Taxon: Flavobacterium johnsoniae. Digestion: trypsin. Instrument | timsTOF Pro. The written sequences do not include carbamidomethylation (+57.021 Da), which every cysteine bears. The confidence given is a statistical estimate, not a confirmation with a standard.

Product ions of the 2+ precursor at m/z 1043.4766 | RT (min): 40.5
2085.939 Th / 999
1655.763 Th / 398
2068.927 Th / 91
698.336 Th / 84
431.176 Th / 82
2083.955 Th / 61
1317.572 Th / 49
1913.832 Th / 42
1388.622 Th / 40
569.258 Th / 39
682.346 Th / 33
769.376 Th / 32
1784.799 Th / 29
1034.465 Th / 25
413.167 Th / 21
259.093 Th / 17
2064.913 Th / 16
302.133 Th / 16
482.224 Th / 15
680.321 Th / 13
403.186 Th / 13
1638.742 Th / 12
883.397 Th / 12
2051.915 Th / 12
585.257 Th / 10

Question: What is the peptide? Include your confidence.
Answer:
- TAEEPGIANGDWYLSGYDK [near certain, 99%]

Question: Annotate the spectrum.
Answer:
y4: 482.224
y5: 569.258
y6: 682.346
y11: 1317.572
y12: 1388.622
y15: 1655.763
y16: 1784.799
y17: 1913.832
b3: 302.133
b4: 431.176
b6: 585.257
b7: 698.336
b8: 769.376
y15-NH3: 1638.742
b4-H2O: 413.167
b7-H2O: 680.321
p-H2O++: 1034.465
p: 2085.939
int. EE: 259.093

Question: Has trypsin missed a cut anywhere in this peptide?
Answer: No missed cleavages.

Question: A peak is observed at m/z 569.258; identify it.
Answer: At m/z 569.258 the ion is y5, which denotes the last 5 residues (SGYDK), charge 1+.

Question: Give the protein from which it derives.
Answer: Outer membrane receptor proteins, mostly Fe transport (SAMN05444388_103133, A0A1M5KNR4), residues 726 to 744.

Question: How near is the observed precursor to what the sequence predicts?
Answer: Since the calculated m/z is 1043.4736, the error works out to +2.8 ppm.